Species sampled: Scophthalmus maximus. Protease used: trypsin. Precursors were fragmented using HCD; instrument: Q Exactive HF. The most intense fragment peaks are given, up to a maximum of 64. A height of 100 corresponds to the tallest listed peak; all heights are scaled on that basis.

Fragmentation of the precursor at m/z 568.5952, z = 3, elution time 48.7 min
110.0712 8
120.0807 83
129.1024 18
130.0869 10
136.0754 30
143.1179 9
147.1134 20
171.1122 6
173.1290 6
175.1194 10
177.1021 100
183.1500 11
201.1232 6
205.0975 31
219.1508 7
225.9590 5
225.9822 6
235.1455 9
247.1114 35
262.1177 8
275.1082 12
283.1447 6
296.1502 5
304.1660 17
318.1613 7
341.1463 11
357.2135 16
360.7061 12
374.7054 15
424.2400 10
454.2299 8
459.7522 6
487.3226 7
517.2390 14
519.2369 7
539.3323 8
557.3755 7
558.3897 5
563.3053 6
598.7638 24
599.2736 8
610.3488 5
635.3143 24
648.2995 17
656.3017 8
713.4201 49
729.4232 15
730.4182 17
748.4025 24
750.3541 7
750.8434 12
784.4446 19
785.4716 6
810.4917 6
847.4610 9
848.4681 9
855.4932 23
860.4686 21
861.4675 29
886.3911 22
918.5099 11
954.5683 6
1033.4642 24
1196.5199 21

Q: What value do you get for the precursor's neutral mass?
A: It is 1702.764 Da, since (m/z − 1.00728) × 3 gives that value.

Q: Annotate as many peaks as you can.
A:
* 147.1134 = y1+
* 519.2369 = y5+
* 656.3017 = y6+
* 886.3911 = y8+
* 1033.4642 = y9+
* 517.2390 = y9++
* 1196.5199 = y10+
* 598.7638 = y10++
* 648.2995 = y11++
* 750.3541 = y13++
* 205.0975 = b2+
* 262.1177 = b3+
* 129.1024 = y1-H2O+
* 130.0869 = y1-NH3+
* 177.1021 = a2+
* 304.1660 = internal-GFV
* 110.0712 = Imm-H
* 120.0807 = Imm-F
* 136.0754 = Imm-Y

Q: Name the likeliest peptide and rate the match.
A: GFGFVYFTEHDAADK, very strong